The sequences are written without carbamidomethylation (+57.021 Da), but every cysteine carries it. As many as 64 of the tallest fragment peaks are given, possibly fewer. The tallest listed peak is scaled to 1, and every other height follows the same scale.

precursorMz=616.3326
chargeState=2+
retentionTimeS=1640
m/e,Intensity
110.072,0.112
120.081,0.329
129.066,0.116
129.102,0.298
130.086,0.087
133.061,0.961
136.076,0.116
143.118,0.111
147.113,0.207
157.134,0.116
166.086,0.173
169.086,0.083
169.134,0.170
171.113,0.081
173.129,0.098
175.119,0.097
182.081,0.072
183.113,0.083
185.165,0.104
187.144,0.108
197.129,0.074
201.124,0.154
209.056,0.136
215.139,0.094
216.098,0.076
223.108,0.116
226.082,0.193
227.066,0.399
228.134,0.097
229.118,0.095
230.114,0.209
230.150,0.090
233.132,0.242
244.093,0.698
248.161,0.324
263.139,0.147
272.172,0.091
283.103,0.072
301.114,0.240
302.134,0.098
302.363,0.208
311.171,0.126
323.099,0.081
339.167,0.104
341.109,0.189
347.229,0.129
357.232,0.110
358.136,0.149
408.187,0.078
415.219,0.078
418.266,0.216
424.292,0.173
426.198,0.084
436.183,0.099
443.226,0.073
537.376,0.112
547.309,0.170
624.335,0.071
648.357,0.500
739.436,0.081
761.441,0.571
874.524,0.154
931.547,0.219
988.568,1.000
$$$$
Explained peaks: 147.113 is y(1) +K | 248.161 is y(2) +T | 347.229 is y(3) +V | 418.266 is y(4) +A | 547.309 is y(5) +E | 648.357 is y(6) +T | 761.441 is y(7) +L | 874.524 is y(8) +L | 931.547 is y(9) +G | 988.568 is y(10) +G | 244.093 is b(2) +DQ | 301.114 is b(3) +G | 358.136 is b(4) +G | 129.102 is y(1)-H2O | 130.086 is y(1)-NH3 | 230.150 is y(2)-H2O | 226.082 is b(2)-H2O | 227.066 is b(2)-NH3 | 283.103 is b(3)-H2O | 341.109 is b(4)-NH3 | 216.098 is a(2) | 143.118 is internal GL-CO | 171.113 is internal GL | 173.129 is internal VT-CO | 183.113 is internal VT-H2O | 187.144 is internal LT-CO | 197.129 is internal LT-H2O | 201.124 is internal VT | 215.139 is internal LT | 228.134 is internal GGL | 302.134 is internal TEA | 415.219 is internal LTEA
Best match: DQGGLLTEAVTK
How sure: confident, 99%
Formula: C52H90N14O20 | Precursor mass error: +4.1 ppm | Cleavages seen: 10 of 11 | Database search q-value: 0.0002 | Protein: ATP-dependent Clp protease ATP-binding subunit ClpA (clpA, A0AAN5Q503) | Organism: Legionella pneumophila | Specificity: one end was not made by the enzyme | Stretches of unproven order: D1-Q2

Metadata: The sample under study is from Legionella pneumophila. Protein cleavage by trypsin. Peptides were fragmented with HCD and the spectra were recorded on Q Exactive.